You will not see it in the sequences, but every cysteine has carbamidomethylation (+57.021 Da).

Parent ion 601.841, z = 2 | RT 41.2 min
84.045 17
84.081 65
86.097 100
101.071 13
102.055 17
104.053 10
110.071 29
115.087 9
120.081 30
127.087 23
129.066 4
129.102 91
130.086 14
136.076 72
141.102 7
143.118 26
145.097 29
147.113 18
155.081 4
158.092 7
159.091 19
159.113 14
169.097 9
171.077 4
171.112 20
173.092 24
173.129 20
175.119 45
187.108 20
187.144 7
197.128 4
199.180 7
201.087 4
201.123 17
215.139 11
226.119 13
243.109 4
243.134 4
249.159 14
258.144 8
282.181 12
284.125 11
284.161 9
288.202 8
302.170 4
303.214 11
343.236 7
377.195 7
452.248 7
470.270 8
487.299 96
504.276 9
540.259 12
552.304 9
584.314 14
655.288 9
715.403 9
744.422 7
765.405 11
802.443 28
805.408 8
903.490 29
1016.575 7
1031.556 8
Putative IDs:
  VSLTSLDPSKR, 0.99
Molecular formula: C51H91N15O18
Bonds covered: 8 of 10
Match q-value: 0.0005
Neutral mass: 1201.667 Da
Fragment annotation: y1 at 175.12, y2 at 303.21, y4 at 487.30, y6 at 715.40, y7 at 802.44, y8 at 903.49, y8 2+ at 452.25, y9 at 1016.58, y10 2+ at 552.30, b2 at 187.11, y1-NH3 at 158.09, y4-NH3 at 470.27, y5-H2O at 584.31, b2-H2O at 169.10, b3-H2O at 282.18, a2 at 159.11, internal-SLT-H2O at 284.16, internal-SLT at 302.17, immonium K-NH3 at 84.08, immonium L/I at 86.10

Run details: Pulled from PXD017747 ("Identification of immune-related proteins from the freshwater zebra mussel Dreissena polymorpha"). The sample was taken from Dreissena polymorpha. Digested with trypsin. Tandem mass spectra were obtained on Q Exactive HF.